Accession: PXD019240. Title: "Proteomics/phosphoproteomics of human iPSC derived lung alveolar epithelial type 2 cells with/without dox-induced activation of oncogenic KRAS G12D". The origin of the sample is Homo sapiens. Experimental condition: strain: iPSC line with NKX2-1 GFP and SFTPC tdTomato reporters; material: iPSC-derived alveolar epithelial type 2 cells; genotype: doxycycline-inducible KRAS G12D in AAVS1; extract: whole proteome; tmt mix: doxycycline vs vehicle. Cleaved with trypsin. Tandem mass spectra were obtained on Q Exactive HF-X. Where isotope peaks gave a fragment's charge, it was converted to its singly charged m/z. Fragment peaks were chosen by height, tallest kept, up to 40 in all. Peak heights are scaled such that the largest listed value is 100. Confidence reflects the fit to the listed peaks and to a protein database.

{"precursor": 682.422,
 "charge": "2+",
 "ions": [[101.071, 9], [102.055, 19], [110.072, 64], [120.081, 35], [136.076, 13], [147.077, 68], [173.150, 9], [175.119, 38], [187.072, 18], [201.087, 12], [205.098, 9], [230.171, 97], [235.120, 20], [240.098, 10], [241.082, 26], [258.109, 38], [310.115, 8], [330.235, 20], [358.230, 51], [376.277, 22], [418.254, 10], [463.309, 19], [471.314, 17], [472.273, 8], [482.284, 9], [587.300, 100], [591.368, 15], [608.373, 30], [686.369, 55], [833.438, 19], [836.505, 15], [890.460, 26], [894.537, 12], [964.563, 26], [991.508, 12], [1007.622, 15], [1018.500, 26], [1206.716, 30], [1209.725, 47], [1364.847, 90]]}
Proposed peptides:
1. [TMT6plex]-QLHLNQLIR: 0.99
PTMs: a TMT 6/10/11-plex tag on the N-terminus
Molecular formula: C58[13C]4H107N18[15N]O15
Intensity explained: 30%
Bonds covered: 6 of 8
Precursor neutral mass: 1362.829 Da
Peak annotations: 101.07 is imm(Q), 110.07 is imm(H), 175.12 is y1, 230.17 is whole tag, 330.24 is a1, 358.23 is b1, 418.25 is b5^2+, 471.31 is b2, 482.28 is b6^2+, 608.37 is b3